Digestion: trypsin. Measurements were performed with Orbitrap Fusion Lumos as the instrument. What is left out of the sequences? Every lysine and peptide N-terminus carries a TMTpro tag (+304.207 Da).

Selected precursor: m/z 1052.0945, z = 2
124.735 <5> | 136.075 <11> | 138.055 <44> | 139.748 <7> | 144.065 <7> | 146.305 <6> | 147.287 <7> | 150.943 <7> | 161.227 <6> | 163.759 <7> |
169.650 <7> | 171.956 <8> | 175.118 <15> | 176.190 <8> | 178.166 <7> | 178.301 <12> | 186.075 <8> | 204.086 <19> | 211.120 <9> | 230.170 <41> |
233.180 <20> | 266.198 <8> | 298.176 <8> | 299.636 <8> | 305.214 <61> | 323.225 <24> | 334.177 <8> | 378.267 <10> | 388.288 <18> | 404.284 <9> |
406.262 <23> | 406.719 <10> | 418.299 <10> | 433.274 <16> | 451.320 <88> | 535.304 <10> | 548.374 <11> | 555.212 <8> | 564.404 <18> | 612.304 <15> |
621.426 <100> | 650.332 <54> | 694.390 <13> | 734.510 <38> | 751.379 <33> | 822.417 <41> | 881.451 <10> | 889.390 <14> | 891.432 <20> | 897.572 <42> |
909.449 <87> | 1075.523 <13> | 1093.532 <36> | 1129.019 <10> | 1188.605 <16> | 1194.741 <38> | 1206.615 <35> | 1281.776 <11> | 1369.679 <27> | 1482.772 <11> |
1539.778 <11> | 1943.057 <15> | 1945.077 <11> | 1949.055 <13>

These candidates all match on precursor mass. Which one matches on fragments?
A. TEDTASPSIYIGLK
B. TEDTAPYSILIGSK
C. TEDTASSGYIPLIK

A, namely TEDTASPSIYIGLK. Matched b and y ions: 18 for A, 7 for B and 11 for C.

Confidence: high, 99%
Assignments:
Y immonium	136.075
int(PSI)	298.176
intact tag	305.214
int(YIG)	334.177
a1	378.267
b1	406.262
y1	451.320
b2	535.304
y2	564.404
y3	621.426
b3	650.332
y4	734.510
b4	751.379
b5	822.417
a6	881.451
b6-H2O	891.432
y5	897.572
b6	909.449
b8-H2O	1075.523
b8	1093.532
b9-H2O	1188.605
y8	1194.741
b9	1206.615
y9	1281.776
b10	1369.679
b11	1482.772
b12	1539.778